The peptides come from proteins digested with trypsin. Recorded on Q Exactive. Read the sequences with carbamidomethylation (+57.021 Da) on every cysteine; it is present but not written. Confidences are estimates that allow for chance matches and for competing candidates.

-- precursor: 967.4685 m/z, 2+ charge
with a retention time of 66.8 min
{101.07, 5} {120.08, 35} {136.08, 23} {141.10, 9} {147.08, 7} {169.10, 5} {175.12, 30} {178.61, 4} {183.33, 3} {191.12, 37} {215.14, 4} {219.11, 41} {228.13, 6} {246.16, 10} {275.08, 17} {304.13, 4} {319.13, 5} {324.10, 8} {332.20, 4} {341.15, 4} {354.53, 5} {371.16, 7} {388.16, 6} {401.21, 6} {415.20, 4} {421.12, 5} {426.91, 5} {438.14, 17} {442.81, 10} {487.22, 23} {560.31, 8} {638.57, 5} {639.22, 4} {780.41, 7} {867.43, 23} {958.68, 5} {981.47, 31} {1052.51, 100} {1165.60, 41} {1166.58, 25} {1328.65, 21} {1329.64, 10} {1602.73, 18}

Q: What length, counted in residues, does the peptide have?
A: 17 residues.

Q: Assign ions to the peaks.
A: F immonium = 120.08, Y immonium = 136.08, y1 = 175.12, a2 = 191.12, b2 = 219.11, internal IN = 228.13, y2 = 246.16, internal NC = 275.08, internal CY = 324.10, b3 = 332.20, internal INC = 388.16, internal NCY = 438.14, y5 = 560.31, y8 = 867.43, y9 = 981.47, y10 = 1052.51, y11 = 1165.60, y12 = 1328.65, y14 = 1602.73

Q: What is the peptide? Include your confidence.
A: AFINCYIANSGYTNVAR [almost certain]